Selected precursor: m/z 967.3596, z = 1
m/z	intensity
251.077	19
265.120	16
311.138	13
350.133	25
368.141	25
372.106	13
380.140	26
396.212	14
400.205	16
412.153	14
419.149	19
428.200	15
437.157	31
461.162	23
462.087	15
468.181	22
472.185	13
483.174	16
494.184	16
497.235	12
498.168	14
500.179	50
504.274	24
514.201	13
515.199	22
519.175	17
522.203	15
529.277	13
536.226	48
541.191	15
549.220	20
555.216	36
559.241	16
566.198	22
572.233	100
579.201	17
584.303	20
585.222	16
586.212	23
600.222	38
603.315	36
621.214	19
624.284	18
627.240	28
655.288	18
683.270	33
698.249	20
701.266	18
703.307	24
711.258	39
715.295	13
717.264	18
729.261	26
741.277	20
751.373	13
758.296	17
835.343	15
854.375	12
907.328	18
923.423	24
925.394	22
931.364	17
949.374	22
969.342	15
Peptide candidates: {"SYEGYEGY": "99%"}
Modifications: none | Molecular formula: C44H54N8O17 | Mass error: -8.7 ppm | Share of listed intensity explained: 26% | Source protein: KH domain-containing, RNA-binding, signal transduction-associated protein 1 (KHDRBS1, Q07666) | Position in protein: 379-386 | Taxon: Homo sapiens | Observed mass: 966.352 Da | Residues the ladder does not order: S1-Y2, G7-Y8
Peaks accounted for:
mz,ion
350.133,y3-H2O
368.141,y3
380.140,b3
419.149,b4-H2O
437.157,b4
572.233,a5
600.222,b5
701.266,a6
711.258,b6-H2O
717.264,y6
729.261,b6

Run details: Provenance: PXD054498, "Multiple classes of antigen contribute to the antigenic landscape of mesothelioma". Species: Homo sapiens. Conditions of this sample: material: pleural effusion cells; clinical group: epithelioid malignant pleural mesothelioma; extract: HLA class I peptides (W6/32 immunoprecipitation). The workflow contained no protease digestion step. Measurements were performed with Bruker Daltonics timsTOF series as the instrument.